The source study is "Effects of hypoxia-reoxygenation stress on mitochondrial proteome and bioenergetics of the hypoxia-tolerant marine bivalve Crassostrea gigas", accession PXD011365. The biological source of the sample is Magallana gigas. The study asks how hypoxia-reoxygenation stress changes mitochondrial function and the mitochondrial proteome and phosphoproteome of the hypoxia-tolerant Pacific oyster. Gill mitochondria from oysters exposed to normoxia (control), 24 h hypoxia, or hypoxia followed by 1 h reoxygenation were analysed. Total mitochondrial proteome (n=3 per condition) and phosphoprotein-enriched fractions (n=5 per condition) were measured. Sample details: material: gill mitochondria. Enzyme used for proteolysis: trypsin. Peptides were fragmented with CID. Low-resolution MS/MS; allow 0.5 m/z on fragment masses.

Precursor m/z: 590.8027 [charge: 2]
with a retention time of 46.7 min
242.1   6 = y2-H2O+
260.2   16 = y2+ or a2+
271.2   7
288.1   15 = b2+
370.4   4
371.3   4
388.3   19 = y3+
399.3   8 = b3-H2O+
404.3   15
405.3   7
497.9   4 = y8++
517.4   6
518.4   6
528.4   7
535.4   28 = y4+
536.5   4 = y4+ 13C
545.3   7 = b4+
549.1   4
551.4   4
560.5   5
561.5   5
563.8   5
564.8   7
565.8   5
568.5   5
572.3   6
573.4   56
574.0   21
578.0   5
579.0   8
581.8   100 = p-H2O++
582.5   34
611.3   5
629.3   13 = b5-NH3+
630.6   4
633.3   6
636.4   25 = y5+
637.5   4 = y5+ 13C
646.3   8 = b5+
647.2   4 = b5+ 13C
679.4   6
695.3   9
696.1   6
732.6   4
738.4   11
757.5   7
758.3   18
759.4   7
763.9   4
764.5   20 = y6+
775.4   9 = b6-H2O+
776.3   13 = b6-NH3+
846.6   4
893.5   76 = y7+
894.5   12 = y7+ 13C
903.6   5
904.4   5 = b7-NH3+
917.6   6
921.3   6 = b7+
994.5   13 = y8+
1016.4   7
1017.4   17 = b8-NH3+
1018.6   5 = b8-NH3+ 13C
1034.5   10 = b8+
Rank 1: WTEQTFQIK
P(correct): 99%
Monoisotopic mass: 1179.5924 Da | Mass error: -1.3 ppm | Matched intensity: 57% | Bond coverage: 8 of 8